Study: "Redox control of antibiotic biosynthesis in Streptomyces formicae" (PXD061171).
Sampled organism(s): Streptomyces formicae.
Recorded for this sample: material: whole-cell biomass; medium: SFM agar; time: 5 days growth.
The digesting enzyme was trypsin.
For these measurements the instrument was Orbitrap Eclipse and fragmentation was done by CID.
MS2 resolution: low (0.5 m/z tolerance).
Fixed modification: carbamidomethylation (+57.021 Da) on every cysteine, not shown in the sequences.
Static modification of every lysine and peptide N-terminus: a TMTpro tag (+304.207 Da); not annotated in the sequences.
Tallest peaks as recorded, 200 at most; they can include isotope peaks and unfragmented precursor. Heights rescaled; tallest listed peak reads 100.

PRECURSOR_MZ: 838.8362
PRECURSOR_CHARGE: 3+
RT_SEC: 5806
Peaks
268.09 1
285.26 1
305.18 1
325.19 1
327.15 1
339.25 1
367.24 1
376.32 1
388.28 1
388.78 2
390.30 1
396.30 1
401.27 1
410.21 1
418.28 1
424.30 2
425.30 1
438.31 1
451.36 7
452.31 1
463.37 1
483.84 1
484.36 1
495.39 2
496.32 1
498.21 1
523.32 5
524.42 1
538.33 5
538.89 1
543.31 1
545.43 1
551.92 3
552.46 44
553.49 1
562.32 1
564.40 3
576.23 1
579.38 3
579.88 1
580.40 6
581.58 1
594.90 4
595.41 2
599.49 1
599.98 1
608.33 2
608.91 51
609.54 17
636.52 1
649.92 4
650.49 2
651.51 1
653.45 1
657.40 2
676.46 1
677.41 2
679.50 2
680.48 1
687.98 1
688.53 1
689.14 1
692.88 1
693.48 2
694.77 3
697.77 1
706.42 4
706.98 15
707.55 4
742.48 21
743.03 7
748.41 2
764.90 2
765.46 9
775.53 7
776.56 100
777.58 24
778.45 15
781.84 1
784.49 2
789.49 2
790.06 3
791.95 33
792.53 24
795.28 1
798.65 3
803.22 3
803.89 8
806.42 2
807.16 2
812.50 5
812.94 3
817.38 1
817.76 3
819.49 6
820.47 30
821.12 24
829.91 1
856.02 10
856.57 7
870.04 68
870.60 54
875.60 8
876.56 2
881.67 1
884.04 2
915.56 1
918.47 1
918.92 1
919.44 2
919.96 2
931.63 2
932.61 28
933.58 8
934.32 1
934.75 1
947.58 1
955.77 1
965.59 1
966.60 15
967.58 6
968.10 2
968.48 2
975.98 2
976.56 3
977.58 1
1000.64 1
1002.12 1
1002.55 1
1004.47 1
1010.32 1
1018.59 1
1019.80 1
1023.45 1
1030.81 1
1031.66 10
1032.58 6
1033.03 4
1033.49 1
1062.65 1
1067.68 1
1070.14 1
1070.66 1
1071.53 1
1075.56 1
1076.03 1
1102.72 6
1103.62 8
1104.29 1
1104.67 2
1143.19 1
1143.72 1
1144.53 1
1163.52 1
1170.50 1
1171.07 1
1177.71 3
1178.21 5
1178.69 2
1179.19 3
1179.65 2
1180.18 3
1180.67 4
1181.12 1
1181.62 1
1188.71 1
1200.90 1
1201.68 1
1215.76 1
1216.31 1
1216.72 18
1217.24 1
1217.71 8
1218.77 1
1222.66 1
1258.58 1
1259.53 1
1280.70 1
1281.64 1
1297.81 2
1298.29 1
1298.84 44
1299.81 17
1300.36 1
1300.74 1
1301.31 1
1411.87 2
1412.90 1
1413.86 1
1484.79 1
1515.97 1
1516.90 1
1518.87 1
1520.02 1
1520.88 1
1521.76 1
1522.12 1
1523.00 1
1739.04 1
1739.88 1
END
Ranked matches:
  ASVGSLFHLPVAVGVPVEK	secure
Modified residues: only the fixed ones | Molecular formula: C105[13C]14H194N24[15N]4O30 | Precursor mass error: +0.0 ppm | Bonds covered: 13 of 18 | Protein: tRNA (Guanosine(18)-2'-O)-methyltransferase (KY5_1394c, A0A291Q479) | Position in protein: 164-182 | Species: Streptomyces formicae | Residues whose order the peaks leave open: A1-S5, P10-V11
Peak labels:
y1	451.36
y1 13C	452.31
y8(2+)	551.92
b8(2+)	552.46
y2	580.40
y2 13C	581.58
b9(2+)	608.91
y10(2+)	649.92
y3	679.50
y3 13C	680.48
b5	706.42
b12(2+)	742.48
y4	776.56
y4 13C	777.58
b13(2+)	791.95
b6	819.49
b14(2+)	820.47
b15(2+)	870.04
y5	875.60
y5 13C	876.56
y6	932.61
y6 13C	933.58
b7	966.60
b7 13C	967.58
y7	1031.66
y8	1102.72
b8	1103.62
b9	1216.72
y10	1298.84
y10 13C	1299.81
y11	1411.87